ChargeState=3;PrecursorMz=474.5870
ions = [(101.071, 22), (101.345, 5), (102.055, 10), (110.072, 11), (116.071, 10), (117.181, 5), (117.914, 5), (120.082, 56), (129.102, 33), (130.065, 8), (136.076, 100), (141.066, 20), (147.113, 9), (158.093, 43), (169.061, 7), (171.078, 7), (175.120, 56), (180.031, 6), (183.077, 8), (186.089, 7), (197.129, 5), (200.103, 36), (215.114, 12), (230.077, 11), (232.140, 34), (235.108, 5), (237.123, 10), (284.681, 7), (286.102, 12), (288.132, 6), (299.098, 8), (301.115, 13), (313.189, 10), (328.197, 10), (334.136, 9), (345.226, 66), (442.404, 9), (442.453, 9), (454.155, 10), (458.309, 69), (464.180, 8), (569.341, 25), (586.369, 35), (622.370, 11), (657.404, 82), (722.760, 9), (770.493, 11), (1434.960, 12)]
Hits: {"ANDSTYIAQLLGR": "near certain"}
PTMs: none
Molecular formula: C61H100N18O21
Precursor error: +5.7 ppm
Matched intensity: 67%
Bonds covered: 9 of 12
Protein match: DEAD/DEAH box helicase (FUT82_12490, A0AAE6M970)
Neutral mass: 1420.739 Da
Labelled peaks:
m/z 175.120: y1
m/z 232.140: y2
m/z 345.226: y3
m/z 458.309: y4
m/z 586.369: y5
m/z 657.404: y6
m/z 770.493: y7
m/z 186.089: b2
m/z 301.115: b3
m/z 215.114: y2-NH3
m/z 328.197: y3-NH3
m/z 569.341: y5-NH3
m/z 169.061: b2-NH3
m/z 158.093: a2
m/z 200.103: internal AQ
m/z 230.077: internal ND
m/z 313.189: internal IAQ
m/z 101.071: imm Q
m/z 136.076: imm Y

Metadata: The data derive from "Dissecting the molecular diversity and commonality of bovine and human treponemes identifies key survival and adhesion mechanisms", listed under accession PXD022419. Protease for the digest: trypsin. The instrument was Q Exactive.